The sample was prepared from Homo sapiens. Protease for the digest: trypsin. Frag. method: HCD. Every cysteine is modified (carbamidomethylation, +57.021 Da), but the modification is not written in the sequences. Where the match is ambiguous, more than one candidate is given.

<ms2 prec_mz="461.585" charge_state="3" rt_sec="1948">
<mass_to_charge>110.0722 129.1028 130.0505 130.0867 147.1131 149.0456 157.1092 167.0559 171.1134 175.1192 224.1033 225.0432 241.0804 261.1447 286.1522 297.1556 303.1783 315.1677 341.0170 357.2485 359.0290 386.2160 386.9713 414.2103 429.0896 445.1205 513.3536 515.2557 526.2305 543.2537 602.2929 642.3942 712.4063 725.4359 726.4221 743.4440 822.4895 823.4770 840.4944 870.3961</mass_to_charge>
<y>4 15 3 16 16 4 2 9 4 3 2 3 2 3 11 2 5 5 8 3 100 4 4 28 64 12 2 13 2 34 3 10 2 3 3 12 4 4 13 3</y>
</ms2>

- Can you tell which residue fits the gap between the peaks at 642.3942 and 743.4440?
  Observed 101.0498, residue mass 101.0477, matched to threonine (T).

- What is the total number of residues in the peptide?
  A total of 11 residues.

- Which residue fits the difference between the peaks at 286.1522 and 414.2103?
  Between the peaks lies a gap of 128.0581, matching glutamine (Q), for which the residue mass is 128.0586.

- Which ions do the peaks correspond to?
  147.1131 [y1 +K] | 357.2485 [y3 +PL] | 513.3536 [y4 +R] | 642.3942 [y5 +E] | 743.4440 [y6 +T] | 840.4944 [y7 +P] | 286.1522 [b2 +RE] | 414.2103 [b3 +Q] | 543.2537 [b4 +E] | 870.3961 [b7 +PTE] | 129.1028 [y1-H2O] | 130.0867 [y1-NH3] | 725.4359 [y6-H2O] | 726.4221 [y6-NH3] | 822.4895 [y7-H2O] | 823.4770 [y7-NH3] | 526.2305 [b4-NH3] | 386.2160 [a3] | 515.2557 [a4]

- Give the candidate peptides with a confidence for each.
  REQEPTERPLK 99%